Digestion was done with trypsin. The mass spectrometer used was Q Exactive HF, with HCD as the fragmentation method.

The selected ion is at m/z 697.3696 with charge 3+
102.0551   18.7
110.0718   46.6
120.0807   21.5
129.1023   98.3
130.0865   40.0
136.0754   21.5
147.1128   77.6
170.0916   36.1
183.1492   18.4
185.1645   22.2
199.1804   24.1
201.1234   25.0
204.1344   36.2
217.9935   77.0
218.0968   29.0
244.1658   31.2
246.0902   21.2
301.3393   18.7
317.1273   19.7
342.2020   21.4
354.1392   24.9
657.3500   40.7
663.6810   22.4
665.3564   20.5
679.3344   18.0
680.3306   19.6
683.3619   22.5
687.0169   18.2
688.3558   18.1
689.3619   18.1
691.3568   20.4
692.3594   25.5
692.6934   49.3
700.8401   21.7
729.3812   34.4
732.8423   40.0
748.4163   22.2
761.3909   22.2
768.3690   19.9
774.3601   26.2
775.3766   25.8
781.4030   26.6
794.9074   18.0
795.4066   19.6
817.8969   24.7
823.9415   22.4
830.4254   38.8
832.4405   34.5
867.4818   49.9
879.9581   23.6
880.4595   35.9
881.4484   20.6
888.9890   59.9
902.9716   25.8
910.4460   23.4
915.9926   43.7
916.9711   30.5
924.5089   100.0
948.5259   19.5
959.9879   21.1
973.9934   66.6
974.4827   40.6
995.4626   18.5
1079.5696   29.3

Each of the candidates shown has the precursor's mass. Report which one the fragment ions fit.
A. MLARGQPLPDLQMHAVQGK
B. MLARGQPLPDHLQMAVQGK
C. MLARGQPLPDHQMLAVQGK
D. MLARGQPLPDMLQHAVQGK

MLARGQPLPDHLQMAVQGK, labeled B. Ion matches (b and y): 9 for A, 12 for B, 9 for C and 9 for D.

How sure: 99%
Explained peaks: 110.0718 immonium H | 129.1023 y1-H2O | 130.0865 y1-NH3 | 147.1128 y1 | 204.1344 y2 | 657.3500 b6 | 665.3564 b12^2 | 691.3568 p-H2O^3 | 729.3812 b13^2 | 761.3909 y7 | 781.4030 y14^2 | 794.9074 b14^2 | 795.4066 b14^2 isotope | 830.4254 b15^2 | 867.4818 b8 | 879.9581 b16^2 | 880.4595 b16^2 isotope | 1079.5696 b10